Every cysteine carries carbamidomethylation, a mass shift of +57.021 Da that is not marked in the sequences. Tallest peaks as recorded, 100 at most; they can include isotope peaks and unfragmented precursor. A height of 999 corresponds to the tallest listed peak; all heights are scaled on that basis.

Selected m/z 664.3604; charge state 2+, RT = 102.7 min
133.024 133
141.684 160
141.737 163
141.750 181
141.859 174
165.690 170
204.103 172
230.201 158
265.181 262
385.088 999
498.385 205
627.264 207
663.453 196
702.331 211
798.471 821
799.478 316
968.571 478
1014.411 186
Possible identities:
#1 SGNTGIATTFINK(+4), probability 85%
Chemical formula: C57H90[2H]4N16O20 | Precursor error: -1.4 ppm | Cleavages seen: 4 of 12 | Residues whose order the peaks leave open: S1-T4, G5-I6, A7-T8, T9-I11, N12-K13
Annotation:
265.181  y2+
702.331  b8+
798.471  y7+
799.478  y7+ isotope
968.571  y9+

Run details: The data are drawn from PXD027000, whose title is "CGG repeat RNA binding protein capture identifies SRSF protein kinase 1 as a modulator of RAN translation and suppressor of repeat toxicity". Sampled organism(s): Homo sapiens. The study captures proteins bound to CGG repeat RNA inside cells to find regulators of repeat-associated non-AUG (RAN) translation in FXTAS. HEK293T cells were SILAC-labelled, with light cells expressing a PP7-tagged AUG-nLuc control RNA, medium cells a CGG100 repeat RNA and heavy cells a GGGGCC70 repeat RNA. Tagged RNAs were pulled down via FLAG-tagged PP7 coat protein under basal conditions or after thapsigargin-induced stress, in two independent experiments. Conditions of this sample: strain: HEK293T; material: cells; extract: FLAG pull-down of PP7-tagged RNA. Enzymatic digestion was performed using trypsin. Run on Orbitrap Fusion, fragmented with HCD.